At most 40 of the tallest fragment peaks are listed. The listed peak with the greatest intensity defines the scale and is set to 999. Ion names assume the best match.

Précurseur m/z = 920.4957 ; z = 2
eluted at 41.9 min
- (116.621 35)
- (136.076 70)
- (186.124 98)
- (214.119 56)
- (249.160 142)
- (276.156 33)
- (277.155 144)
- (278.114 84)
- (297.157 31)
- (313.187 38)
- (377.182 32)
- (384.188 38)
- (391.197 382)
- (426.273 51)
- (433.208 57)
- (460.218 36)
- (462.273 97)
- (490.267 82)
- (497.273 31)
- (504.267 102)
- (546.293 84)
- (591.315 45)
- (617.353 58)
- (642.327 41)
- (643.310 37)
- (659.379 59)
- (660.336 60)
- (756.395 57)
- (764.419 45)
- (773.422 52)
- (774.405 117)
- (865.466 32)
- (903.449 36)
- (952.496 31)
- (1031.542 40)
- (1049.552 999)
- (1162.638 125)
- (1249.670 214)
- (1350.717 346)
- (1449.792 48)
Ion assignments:
1049.552	y9
391.197	b3
1350.717	y12
1249.670	y11
277.155	b2
249.160	a2
1162.638	y10
774.405	b7-NH3
504.267	y4
186.124	internal NV-CO
462.273	a4
278.114	internal YN
546.293	internal PSTFI
490.267	b4
136.076	imm. Y
660.336	b6-H2O
659.379	internal PSTFIL
617.353	y5
433.208	internal PSTF
214.119	internal NV
773.422	b7-H2O
1449.792	b13
764.419	y6
591.315	b5
1031.542	y9-H2O
276.156	y2
377.182	internal YNV
865.466	y7
952.496	y8
Possible sequences:
1) LYNVTSIPSTFILDEK (confidence 0.99)
Modified residues: none | Formula: C85H134N18O27 | Bond coverage: 13 of 15 | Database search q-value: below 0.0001 | Protein match: Alkyl hydroperoxide reductase/ Thiol specific antioxidant/ Mal allergen (Celly_2819, F0RBI6) | Protein positions: 332-347 | Observed mass: 1838.977 Da

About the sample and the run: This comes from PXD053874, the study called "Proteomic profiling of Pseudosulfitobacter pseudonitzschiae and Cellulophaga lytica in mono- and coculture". Organisms in this study: Cellulophaga lytica and Pseudosulfitobacter pseudonitzschiae. Protease: trypsin. Tandem mass spectra were obtained on Orbitrap Exploris 480 by means of HCD fragmentation.